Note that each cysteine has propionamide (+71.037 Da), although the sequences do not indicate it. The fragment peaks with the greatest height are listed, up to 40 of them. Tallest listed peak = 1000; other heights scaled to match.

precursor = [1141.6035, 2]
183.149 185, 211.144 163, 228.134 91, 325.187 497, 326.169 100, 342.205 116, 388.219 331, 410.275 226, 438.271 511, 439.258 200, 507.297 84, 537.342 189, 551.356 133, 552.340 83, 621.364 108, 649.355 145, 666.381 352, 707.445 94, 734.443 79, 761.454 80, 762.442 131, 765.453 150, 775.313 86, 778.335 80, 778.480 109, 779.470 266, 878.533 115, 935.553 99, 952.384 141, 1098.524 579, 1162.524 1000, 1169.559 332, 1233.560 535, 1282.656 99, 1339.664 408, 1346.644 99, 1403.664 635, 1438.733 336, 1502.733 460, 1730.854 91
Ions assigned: 183.149 is internal LP-CO, 211.144 is internal LP, 228.134 is internal IN, 325.187 is internal PIN, 326.169 is internal DLP, 342.205 is b_3, 388.219 is y_4, 438.271 is internal LPIN, 439.258 is b_4, 537.342 is internal PINIV, 552.340 is b_5, 649.355 is b_6-NH3, 666.381 is b_6, 761.454 is b_7-H2O, 762.442 is b_7-NH3, 775.313 is internal PLCENM[Oxidation], 778.335 is y_7, 779.470 is b_7, 878.533 is b_8, 935.553 is b_9, 952.384 is y_8, 1098.524 is y_10-CH4SO, 1162.524 is y_10, 1169.559 is y_11-CH4SO, 1233.560 is y_11, 1339.664 is y_13-CH4SO, 1346.644 is y_12, 1403.664 is y_13, 1438.733 is y_14-CH4SO, 1502.733 is y_14
Proposed peptides:
  LDLPINIVGLAPLCENM[Oxidation]PSGK via the M+1 peak (fairly confident)
Modified residues: oxidation on M17
Elemental formula: C100H169N25O31S2
Matched intensity: 88%
Bond coverage: 12 of 20
Neutral mass: 2281.192 Da (M+1 peak)
Order not fixed by the main ion series: L1-L3, P12-L13, E15-M17, P18-K21

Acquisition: Derived from Bos taurus. The sample: strain: German Holstein; material: kidney cortex and medulla; medium: total mixed ration, 15% crude protein. Enzyme used for proteolysis: trypsin. Acquired on Q Exactive HF.